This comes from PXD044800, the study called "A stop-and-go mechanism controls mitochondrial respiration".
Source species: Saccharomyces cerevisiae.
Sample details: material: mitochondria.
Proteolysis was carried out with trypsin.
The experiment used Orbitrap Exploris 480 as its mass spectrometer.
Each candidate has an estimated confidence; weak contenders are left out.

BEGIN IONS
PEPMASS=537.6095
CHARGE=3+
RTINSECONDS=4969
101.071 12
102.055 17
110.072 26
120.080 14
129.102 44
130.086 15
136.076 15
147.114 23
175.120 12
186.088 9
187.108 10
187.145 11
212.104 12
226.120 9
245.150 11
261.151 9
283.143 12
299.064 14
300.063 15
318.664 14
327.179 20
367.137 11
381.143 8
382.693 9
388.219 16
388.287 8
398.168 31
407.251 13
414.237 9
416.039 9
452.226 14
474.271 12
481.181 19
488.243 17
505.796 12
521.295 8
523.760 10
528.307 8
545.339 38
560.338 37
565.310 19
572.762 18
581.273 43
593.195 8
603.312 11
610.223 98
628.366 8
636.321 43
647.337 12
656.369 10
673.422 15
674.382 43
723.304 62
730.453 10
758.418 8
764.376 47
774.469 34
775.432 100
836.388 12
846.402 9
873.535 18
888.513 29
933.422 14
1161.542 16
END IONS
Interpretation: [Formyl]-SNHNELLTEIREK, probability 75% / S[Formyl]NHNELLTEIREK, probability 10%
From protein: ATP synthase subunit alpha, mitochondrial (ATP1, P07251); Protein's organism: Saccharomyces cerevisiae; Measured neutral mass: 1609.807 Da
Marked peaks (top candidate):
- y1, 147.114
- y4, 545.339
- y5, 674.382
- y6, 775.432
- y6++, 388.219
- y7, 888.513
- b3, 367.137
- b4, 481.181
- b5, 610.223
- b6, 723.304
- b7, 836.388
- y1-H2O, 129.102
- y1-NH3, 130.086
- y4-NH3, 528.307
- y5-H2O, 656.369
- b5-NH3, 593.195
- b10-H2O, 1161.542
- b10-H2O++, 581.273
- imm E, 102.055
- imm H, 110.072